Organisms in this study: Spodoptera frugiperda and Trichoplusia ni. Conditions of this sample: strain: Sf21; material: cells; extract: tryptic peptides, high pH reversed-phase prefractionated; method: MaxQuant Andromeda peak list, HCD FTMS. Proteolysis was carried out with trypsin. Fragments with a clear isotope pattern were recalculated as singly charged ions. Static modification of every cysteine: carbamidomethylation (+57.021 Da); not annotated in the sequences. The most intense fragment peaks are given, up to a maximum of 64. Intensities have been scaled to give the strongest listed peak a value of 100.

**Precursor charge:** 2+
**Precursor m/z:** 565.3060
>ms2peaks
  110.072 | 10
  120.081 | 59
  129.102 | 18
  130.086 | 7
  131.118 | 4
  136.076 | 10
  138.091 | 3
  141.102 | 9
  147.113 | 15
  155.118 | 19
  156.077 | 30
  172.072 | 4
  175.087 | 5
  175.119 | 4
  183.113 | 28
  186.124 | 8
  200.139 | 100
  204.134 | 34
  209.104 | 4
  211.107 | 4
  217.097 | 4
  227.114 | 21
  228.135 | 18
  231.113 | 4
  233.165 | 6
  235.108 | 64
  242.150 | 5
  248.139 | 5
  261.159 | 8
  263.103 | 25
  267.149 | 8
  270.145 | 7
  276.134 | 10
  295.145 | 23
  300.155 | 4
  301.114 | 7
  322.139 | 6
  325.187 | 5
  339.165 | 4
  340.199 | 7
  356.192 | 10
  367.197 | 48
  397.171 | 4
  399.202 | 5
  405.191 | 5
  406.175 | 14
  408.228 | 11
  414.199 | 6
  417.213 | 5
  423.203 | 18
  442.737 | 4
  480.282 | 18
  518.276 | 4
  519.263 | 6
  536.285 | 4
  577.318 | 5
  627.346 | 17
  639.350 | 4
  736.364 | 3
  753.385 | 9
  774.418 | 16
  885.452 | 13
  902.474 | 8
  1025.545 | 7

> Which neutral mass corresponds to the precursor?
The value is 1128.597 Da, the product of (m/z − 1.00728) and 2.

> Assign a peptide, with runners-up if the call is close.
NLQFFLYGK, probability 99%

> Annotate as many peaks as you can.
[(147.113, "y1"), (204.134, "y2"), (367.197, "y3"), (480.282, "y4"), (627.346, "y5"), (774.418, "y6"), (902.474, "y7"), (228.135, "b2"), (356.192, "b3"), (129.102, "y1-H2O"), (130.086, "y1-NH3"), (186.124, "y2-H2O"), (885.452, "y7-NH3"), (211.107, "b2-NH3"), (339.165, "b3-NH3"), (200.139, "a2"), (233.165, "int. FL-CO"), (242.150, "int. LQ"), (248.139, "int. QF-CO"), (261.159, "int. FL"), (267.149, "int. FF-CO"), (276.134, "int. QF"), (295.145, "int. FF"), (408.228, "int. FFL"), (423.203, "int. QFF"), (536.285, "int. LQFF"), (120.081, "imm(F)"), (136.076, "imm(Y)")]